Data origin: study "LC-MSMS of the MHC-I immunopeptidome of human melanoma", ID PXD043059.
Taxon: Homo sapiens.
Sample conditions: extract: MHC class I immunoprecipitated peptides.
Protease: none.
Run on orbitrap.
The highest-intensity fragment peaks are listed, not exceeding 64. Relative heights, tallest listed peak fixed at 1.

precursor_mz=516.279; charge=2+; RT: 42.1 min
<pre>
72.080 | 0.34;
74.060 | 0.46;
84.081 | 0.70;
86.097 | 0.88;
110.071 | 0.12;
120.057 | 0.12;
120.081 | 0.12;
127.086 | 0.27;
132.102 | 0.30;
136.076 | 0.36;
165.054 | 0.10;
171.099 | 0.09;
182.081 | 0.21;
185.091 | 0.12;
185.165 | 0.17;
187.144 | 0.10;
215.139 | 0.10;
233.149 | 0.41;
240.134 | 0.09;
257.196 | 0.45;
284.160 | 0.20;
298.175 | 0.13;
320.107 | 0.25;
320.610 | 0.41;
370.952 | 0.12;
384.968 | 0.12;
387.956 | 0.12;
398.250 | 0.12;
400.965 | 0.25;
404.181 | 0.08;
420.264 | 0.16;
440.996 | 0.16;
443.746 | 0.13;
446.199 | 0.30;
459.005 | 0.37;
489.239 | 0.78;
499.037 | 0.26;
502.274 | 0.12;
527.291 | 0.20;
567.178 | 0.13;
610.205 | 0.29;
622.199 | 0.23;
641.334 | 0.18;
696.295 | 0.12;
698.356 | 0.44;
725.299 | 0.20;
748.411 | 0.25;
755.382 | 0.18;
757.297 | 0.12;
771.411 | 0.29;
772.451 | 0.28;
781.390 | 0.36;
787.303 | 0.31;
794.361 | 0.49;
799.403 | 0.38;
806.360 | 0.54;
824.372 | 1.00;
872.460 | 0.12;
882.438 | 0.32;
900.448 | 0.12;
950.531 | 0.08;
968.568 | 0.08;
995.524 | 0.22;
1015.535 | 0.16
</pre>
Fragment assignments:
- y1, 132.102
- y2, 233.149
- b3, 398.250
- b4, 527.291
- b5, 641.334
- b6, 698.356
- b7, 799.403
- b8, 900.448
- y2-H2O, 215.139
- b7-H2O, 781.390
- b8-H2O, 882.438
- a7, 771.411
- a8, 872.460
- imm(T), 74.060
- imm(L/I), 86.097
Suggested sequence: RQLENGTTL
Assignment confidence: confident, 99%
Theoretical neutral mass: 1030.5407 Da | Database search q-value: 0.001 | From protein: Extended synaptotagmin-2 (ESYT2, A0FGR8) | Protein positions: 774-782